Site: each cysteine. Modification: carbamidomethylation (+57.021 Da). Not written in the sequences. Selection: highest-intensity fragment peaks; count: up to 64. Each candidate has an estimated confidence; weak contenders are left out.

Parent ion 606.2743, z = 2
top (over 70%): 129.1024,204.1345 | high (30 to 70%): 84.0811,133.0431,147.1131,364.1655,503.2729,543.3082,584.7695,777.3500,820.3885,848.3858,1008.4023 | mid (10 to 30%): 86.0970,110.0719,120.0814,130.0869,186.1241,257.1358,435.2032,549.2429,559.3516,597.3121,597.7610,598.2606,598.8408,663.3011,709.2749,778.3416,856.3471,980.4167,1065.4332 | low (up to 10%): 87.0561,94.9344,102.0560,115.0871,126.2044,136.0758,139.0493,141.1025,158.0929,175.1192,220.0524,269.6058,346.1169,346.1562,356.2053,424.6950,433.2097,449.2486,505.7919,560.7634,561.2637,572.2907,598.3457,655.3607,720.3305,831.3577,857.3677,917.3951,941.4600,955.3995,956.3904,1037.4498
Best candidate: (+43.01)-GRVFCNACGK [0.99]
Mass error: +0.4 ppm | Matched intensity: 72% | Protein match: Zinc finger protein basonuclin-2 (BNC2, Q6ZN30) | Position in protein: 439-448 | Neutral mass: 1210.534 Da
Assigned peaks: {"y1": 147.11, "y2": 204.13, "y3": 364.17, "y4": 435.20, "y5": 549.24, "y6": 709.27, "y7": 856.35, "y8": 955.40, "b2": 257.14, "b3": 356.21, "b4": 503.27, "b5": 663.30, "b6": 777.35, "b7": 848.39, "b7++": 424.70, "b8": 1008.40, "b9": 1065.43, "y1-H2O": 129.10, "y1-NH3": 130.09, "y2-H2O": 186.12, "y3-H2O": 346.16, "b7-NH3": 831.36, "a7": 820.39, "a8": 980.42, "prec-NH3++": 597.76, "internal-CNA": 346.12, "immonium K-NH3": 84.08, "immonium N": 87.06, "immonium F": 120.08, "immonium C(cam)": 133.04, "prec-NH3++ iso1": 598.26}

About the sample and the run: Sample source (organism): Homo sapiens. Sample conditions: strain: U2OS; treatment: hydroxyurea; time: 24 h; extract: His10-SUMO-2 conjugate purification (denaturing). Peptides were generated by digestion with trypsin. Fragmentation = HCD.